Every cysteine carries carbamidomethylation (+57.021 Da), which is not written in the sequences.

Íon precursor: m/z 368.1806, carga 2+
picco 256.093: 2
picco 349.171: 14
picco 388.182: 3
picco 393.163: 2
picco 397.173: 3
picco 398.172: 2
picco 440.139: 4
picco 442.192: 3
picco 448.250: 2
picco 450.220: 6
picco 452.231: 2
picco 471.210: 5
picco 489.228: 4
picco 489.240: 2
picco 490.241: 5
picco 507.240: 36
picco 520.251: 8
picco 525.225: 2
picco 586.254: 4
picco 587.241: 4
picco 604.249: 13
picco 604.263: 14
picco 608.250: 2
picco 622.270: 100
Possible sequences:
* LDGTSDK, 0.99
Modifications: none | Chemical formula: C29H50N8O14 | Share of listed intensity explained: 72% | Order not fixed by the main ion series: S5-K7
Fragment matches: 622.270 [y6], 507.240 [y5], 349.171 [y3], 604.263 [y6-H2O], 450.220 [y4], 489.228 [y5-H2O]

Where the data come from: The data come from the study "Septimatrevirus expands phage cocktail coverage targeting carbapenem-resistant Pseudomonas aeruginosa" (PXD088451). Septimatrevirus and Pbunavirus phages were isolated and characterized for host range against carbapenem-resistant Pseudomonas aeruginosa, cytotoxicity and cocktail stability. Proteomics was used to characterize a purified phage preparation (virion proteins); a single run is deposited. Protein digestion was performed with trypsin. Spectrometer: timsTOF HT.